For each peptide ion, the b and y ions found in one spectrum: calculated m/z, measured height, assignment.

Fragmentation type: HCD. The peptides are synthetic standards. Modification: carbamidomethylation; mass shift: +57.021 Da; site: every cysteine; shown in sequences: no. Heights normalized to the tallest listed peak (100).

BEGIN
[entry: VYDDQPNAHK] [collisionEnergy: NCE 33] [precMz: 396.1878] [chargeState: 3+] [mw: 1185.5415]
MZ, height, assignment
147.113, 21.00, y1
263.139, 8.00, b2
283.656, 6.00, y5(2+)
284.172, 36.01, y2
355.209, 16.00, y3
378.166, 5.00, b3
469.252, 15.00, y4
566.305, 100.00, y5
809.390, 14.00, y7
924.417, 16.00, y8
END

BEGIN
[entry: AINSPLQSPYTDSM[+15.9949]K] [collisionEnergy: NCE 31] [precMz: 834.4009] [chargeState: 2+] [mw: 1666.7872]
MZ, height, assignment
147.113, 6.00, y1
185.128, 54.98, b2
294.148, 7.00, y2
299.171, 47.00, b3
381.180, 27.00, y3
386.203, 32.01, b4
429.189, 1.00, y7(2+)
483.256, 7.00, b5
496.207, 15.00, y4
536.734, 3.00, y9(2+)
593.276, 2.00, y10(2+)
596.340, 8.00, b6
597.255, 23.00, y5
641.803, 64.99, y11(2+)
685.319, 18.99, y12(2+)
724.399, 7.00, b7
742.340, 3.00, y13(2+)
760.318, 7.00, y6
811.431, 7.00, b8
857.371, 97.02, y7
944.403, 100.00, y8
1072.462, 32.01, y9
1185.546, 17.00, y10
1282.598, 85.01, y11
1287.622, 1.00, b12
1369.630, 17.00, y12
1483.673, 7.00, y13
END

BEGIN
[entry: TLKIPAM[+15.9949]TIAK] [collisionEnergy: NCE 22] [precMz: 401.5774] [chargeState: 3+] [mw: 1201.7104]
MZ, height, assignment
147.113, 8.00, y1
215.139, 27.00, b2
216.644, 1.00, y4(2+)
218.150, 10.00, y2
277.189, 8.00, b5(2+)
290.162, 3.00, y5(2+)
312.708, 5.00, b6(2+)
331.234, 7.00, y3
343.234, 2.00, b3
374.207, 22.00, y7(2+)
386.225, 6.00, b7(2+)
430.749, 11.00, y8(2+)
432.282, 25.00, y4
436.749, 3.00, b8(2+)
456.318, 15.00, b4
494.797, 100.00, y9(2+)
551.339, 28.00, y10(2+)
579.317, 17.00, y5
624.408, 8.00, b6
650.354, 4.00, y6
747.407, 43.99, y7
771.443, 1.00, b7
860.491, 9.00, y8
END

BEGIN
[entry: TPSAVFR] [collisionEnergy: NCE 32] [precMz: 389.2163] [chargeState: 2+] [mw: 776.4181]
MZ, height, assignment
175.119, 11.00, y1
199.108, 8.00, b2
322.187, 7.00, y2
338.692, 30.00, y6(2+)
421.256, 13.00, y3
492.293, 33.01, y4
579.325, 100.00, y5
676.378, 15.00, y6
END

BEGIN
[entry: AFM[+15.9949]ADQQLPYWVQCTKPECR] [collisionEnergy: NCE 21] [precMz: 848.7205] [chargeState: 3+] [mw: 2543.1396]
MZ, height, assignment
175.119, 1.00, y1
219.113, 9.00, b2
335.150, 3.00, y2
366.148, 31.01, b3
437.185, 15.00, b4
475.713, 2.00, y7(2+)
539.742, 5.00, y8(2+)
552.212, 16.00, b5
561.245, 8.00, y4
589.276, 5.00, y9(2+)
680.271, 10.00, b6
682.316, 7.00, y10(2+)
689.340, 2.00, y5
763.848, 2.00, y11(2+)
808.329, 15.00, b7
812.374, 100.00, y12(2+)
868.916, 54.00, y13(2+)
921.413, 21.00, b8
932.945, 37.01, y14(2+)
950.418, 1.00, y7
996.975, 32.01, y15(2+)
1054.488, 42.99, y16(2+)
1078.477, 2.00, y8
1090.007, 58.98, y17(2+)
1163.524, 15.00, y18(2+)
1177.545, 2.00, y9
1623.741, 2.00, y12
END

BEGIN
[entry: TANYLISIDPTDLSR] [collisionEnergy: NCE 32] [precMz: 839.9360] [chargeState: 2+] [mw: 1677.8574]
MZ, height, assignment
173.092, 8.00, b2
175.119, 16.00, y1
262.151, 3.00, y2
287.135, 21.00, b3
375.235, 11.00, y3
450.198, 17.00, b4
490.262, 4.00, y4
563.282, 9.00, b5
688.362, 100.00, y6
803.389, 20.00, y7
916.473, 10.00, y8
1003.505, 52.98, y9
1116.589, 41.99, y10
1229.674, 18.01, y11
1392.737, 5.00, y12
END

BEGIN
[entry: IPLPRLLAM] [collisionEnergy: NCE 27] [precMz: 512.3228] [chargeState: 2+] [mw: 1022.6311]
MZ, height, assignment
150.058, 10.00, y1
211.144, 35.01, b2
221.095, 7.00, y2
324.228, 7.00, b3
345.737, 3.00, b6(2+)
350.712, 3.00, y6(2+)
402.279, 2.00, b7(2+)
407.254, 3.00, y7(2+)
437.797, 4.00, b8(2+)
455.781, 100.00, y8(2+)
690.466, 4.00, b6
700.417, 72.02, y6
803.550, 5.00, b7
813.502, 24.00, y7
874.587, 6.00, b8
910.554, 29.00, y8
END

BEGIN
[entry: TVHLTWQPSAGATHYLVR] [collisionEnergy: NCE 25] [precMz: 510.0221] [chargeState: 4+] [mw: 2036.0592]
MZ, height, assignment
175.119, 1.00, y1
338.182, 3.00, b3
369.700, 9.00, b6(2+)
387.271, 3.00, y3
391.212, 27.00, y11(3+)
433.730, 6.00, b7(2+)
451.266, 5.00, b4
458.754, 8.00, y8(2+)
494.272, 17.00, y9(2+)
537.788, 17.00, y10(2+)
550.335, 4.00, y4
552.314, 10.00, b5
586.315, 100.00, y11(2+)
687.394, 3.00, y5
738.393, 8.00, b6
788.441, 5.00, y6
866.452, 7.00, b7
916.500, 4.00, y8
987.537, 4.00, y9
1074.569, 1.00, y10
END

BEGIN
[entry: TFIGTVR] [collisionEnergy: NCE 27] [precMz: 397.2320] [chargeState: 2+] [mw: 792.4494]
MZ, height, assignment
175.119, 5.00, y1
249.123, 32.01, b2
273.174, 2.00, y5(2+)
375.235, 3.00, y3
432.257, 58.01, y4
545.341, 100.00, y5
692.409, 5.00, y6
END

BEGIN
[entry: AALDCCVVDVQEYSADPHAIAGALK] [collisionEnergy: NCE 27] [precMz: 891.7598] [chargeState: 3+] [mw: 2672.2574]
MZ, height, assignment
143.081, 17.86, b2
147.113, 8.93, y1
256.166, 16.08, b3
260.197, 5.36, y2
371.193, 26.78, b4
390.740, 5.36, y8(2+)
439.266, 42.85, y9(2+)
459.293, 21.42, y5
496.780, 3.57, y10(2+)
531.223, 12.50, b5
532.298, 5.36, y11(2+)
572.377, 12.50, y6
575.814, 14.28, y12(2+)
643.414, 10.71, y7
657.346, 14.28, y13(2+)
691.254, 10.71, b6
721.867, 14.28, y14(2+)
785.897, 26.78, y15(2+)
790.322, 19.64, b7
835.431, 25.00, y16(2+)
877.525, 100.00, y9
889.391, 16.08, b8
892.944, 64.31, y17(2+)
942.479, 83.94, y18(2+)
992.013, 33.94, y19(2+)
1004.418, 10.71, b9
1063.589, 17.86, y11
1072.028, 39.28, y20(2+)
1103.486, 7.14, b10
1143.512, 3.57, b21(2+)
1150.621, 33.94, y12
1152.043, 19.64, y21(2+)
1209.557, 28.56, y22(2+)
1266.099, 3.57, y23(2+)
1313.685, 23.22, y13
1360.587, 3.57, b12
1442.727, 16.08, y14
1570.786, 10.71, y15
1669.854, 1.79, y16
1784.881, 3.57, y17
END

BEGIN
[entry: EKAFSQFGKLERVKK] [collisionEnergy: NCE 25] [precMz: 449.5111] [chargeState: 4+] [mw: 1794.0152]
MZ, height, assignment
147.113, 35.11, y1
258.145, 7.45, b2
265.692, 2.13, y4(2+)
275.208, 6.38, y2
319.878, 4.25, y8(3+)
329.182, 4.25, b3
368.901, 12.77, y9(3+)
374.276, 2.13, y3
386.756, 10.64, y6(2+)
411.587, 2.13, y10(3+)
450.803, 10.64, y7(2+)
476.250, 6.38, b4
479.314, 73.39, y8(2+)
489.621, 35.11, y12(3+)
513.300, 100.00, y13(3+)
550.310, 38.31, b14(3+)
552.848, 91.50, y9(2+)
568.809, 5.32, b10(2+)
616.877, 11.70, y10(2+)
659.420, 7.45, y5
660.393, 53.17, y11(2+)
691.341, 4.25, b6
733.928, 6.38, y12(2+)
772.504, 6.38, y6
END

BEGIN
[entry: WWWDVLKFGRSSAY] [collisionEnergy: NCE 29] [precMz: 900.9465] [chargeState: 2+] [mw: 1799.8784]
MZ, height, assignment
182.081, 7.00, y1
253.118, 3.00, y2
373.166, 85.99, b2
559.245, 14.00, b3
564.314, 10.00, y10(2+)
583.283, 7.00, y5
621.828, 7.00, y11(2+)
640.305, 45.00, y6
674.272, 28.00, b4
687.859, 7.00, b10(2+)
714.867, 100.00, y12(2+)
731.375, 5.00, b11(2+)
773.341, 20.00, b5
774.891, 11.00, b12(2+)
787.373, 87.01, y7
807.907, 54.98, y13(2+)
810.410, 23.00, b13(2+)
886.425, 13.00, b6
915.468, 87.01, y8
1014.520, 3.00, b7
1028.552, 81.98, y9
1127.621, 32.01, y10
1161.588, 10.00, b8
1218.609, 2.00, b9
1242.648, 52.98, y11
1428.727, 85.01, y12
1614.806, 4.00, y13
END

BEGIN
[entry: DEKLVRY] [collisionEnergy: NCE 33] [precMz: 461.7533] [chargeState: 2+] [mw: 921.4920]
MZ, height, assignment
182.081, 13.00, y1
245.077, 8.00, b2
338.182, 15.00, y2
339.719, 22.00, y5(2+)
371.216, 6.00, b6(2+)
373.172, 2.00, b3
404.240, 10.00, y6(2+)
437.251, 45.00, y3
486.256, 7.00, b4
550.335, 100.00, y4
585.324, 1.00, b5
678.430, 42.99, y5
807.472, 2.00, y6
END